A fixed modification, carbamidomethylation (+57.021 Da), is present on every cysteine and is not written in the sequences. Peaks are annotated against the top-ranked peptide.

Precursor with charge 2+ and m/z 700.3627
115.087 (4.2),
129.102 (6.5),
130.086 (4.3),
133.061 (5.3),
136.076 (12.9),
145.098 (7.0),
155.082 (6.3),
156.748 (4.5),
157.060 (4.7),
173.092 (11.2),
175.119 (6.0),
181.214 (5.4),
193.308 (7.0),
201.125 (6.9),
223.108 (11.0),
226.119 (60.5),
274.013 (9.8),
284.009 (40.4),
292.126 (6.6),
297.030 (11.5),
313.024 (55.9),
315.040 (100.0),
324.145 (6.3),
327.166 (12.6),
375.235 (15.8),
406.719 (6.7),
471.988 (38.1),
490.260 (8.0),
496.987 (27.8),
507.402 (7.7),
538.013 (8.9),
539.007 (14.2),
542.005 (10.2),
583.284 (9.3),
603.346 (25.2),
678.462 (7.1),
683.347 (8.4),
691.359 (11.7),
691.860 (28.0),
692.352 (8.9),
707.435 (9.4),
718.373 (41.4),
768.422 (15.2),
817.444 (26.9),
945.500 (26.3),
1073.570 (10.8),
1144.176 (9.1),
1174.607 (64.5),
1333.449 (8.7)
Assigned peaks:
- y10, 1174.607
- b2, 226.119
- y6, 718.373
- y7, 817.444
- y8, 945.500
- y5, 603.346
- y3, 375.235
- b3, 327.166
- parent-H2O++, 691.359
- b5, 583.284
- y4, 490.260
- int LS, 201.125
- y1, 175.119
Call: PQTQQVDLDLSR
Confidence in the match: 99%
Calculated monoisotopic mass: 1398.7103 Da; Precursor error: +0.4 ppm; Source protein: Origin recognition complex subunit 6 (ORC6, Q9Y5N6); Position in protein: 126-137; Stretches of unproven order: P1-Q2, L10-S11

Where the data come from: The sample derives from Homo sapiens. Fragmentation used: HCD.